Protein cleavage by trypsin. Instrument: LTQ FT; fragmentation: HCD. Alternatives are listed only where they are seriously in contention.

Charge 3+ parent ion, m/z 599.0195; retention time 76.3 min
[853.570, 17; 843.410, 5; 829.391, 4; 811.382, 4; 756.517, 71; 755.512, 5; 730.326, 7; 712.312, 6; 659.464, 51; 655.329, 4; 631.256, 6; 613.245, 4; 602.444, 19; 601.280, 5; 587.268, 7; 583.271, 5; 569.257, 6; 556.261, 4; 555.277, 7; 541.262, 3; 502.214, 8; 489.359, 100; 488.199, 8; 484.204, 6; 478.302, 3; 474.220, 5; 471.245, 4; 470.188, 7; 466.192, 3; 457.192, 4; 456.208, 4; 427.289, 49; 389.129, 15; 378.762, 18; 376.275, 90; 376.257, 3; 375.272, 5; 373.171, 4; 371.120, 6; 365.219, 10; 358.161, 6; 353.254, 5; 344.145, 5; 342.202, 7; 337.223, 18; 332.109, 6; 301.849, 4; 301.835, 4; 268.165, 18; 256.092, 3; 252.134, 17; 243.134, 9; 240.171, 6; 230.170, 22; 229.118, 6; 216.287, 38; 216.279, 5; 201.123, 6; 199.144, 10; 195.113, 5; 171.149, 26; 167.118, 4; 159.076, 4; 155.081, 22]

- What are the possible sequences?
  VVGTDDIELPPGILK[TMT6plex]
Posterior probability: 0.99
Competing matches: none close

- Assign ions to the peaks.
  y2 489.36 | y1 376.28 | y5 756.52 | y4 659.46 | y6 2+ 427.29 | a2 171.15 | intact tag 230.17 | internal PG 155.08 | y3 602.44 | y5 2+ 378.76 | internal PGI 268.17 | y6 853.57 | internal PPG 252.13 | internal GTDD 389.13 | b2 199.14 | internal LPPG 365.22 | internal IE 243.13 | b6 587.27 | internal DI-CO 201.12 | internal TDD 332.11 | internal DI 229.12 | internal DIE 358.16 | b6-H2O 569.26 | internal PP 195.11 | internal DDI 344.15 | b8-H2O 811.38 | internal DIEL 471.25 | internal VGTD 373.17 | internal GT 159.08 | internal PP-CO 167.12 | b8 829.39 | internal PPGIL 478.30

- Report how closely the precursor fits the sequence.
  The m/z calculates to 599.0187, so the error is +1.4 ppm.

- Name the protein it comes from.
  Hemocyanin type 1 (A0A7R6RYX0), residues 2887 to 2901.

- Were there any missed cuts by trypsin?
  No missed cleavages.

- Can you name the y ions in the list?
  y1, y2, y3, y4, y5 and y6.